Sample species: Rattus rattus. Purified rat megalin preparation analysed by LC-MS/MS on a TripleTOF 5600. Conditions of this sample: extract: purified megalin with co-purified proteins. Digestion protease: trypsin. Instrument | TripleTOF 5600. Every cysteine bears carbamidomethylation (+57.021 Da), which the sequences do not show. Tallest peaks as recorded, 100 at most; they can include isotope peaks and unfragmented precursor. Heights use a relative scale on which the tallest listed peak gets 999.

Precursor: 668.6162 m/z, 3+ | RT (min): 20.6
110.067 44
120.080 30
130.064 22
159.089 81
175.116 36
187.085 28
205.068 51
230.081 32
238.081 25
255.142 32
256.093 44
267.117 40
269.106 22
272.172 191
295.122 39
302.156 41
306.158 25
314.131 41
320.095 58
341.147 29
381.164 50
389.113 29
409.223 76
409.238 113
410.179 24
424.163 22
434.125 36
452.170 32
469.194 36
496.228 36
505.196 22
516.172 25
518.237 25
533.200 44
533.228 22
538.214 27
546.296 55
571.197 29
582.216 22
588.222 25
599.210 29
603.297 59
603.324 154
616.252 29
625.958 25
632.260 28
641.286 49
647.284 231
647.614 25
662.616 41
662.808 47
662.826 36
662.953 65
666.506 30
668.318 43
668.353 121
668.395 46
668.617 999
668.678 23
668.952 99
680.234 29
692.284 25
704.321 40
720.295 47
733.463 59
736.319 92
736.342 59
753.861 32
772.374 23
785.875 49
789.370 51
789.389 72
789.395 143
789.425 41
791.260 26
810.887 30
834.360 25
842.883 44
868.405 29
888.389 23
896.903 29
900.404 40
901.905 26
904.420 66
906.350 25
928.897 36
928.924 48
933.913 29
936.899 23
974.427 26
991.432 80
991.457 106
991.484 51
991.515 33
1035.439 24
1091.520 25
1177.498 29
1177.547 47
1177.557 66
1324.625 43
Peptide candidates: {"M[Oxidation]GDNVM[Oxidation]FWSDWGHHPR": "99%"}
PTMs: oxidation on M1 and oxidation on M6 | Formula: C88H118N26O25S2 | Monoisotopic mass: 2002.8203 Da | Explained intensity: 58% | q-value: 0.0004 | Precursor neutral mass: 2002.827 Da | Order taken from the database: N4-V5
Fragment ions: y1 = 175.12 | y2 = 272.17 | y3 = 409.24 | y4 = 546.30 | y5 = 603.32 | y5++ = 302.16 | y6 = 789.39 | y7 = 904.42 | y8 = 991.46 | y8++ = 496.23 | y9 = 1177.55 | y10 = 1324.63 | y10++ = 662.81 | y11++ = 736.32 | y13++ = 842.88 | y14++ = 900.40 | y15++ = 928.90 | b2 = 205.07 | b3 = 320.10 | b5 = 533.20 | b6 = 680.23 | y2-NH3 = 255.14 | y6-NH3 = 772.37 | y8-NH3 = 974.43 | y11-CH4SO++ = 704.32 | y13-NH3++ = 834.36 | y15-CH4SO++ = 896.90 | b3-CH4SO = 256.09 | b5-NH3 = 516.17 | b15-H2O++ = 906.35 | precursor-CH4SO+++ = 647.28 | precursor-H2O+++ = 662.62 | precursor-NH3+++ = 662.95 | precursor+++ = 668.62 | immonium F = 120.08 | immonium W = 159.09 | precursor-CH4SO+++ isotope = 647.61 | precursor+++ isotope = 668.95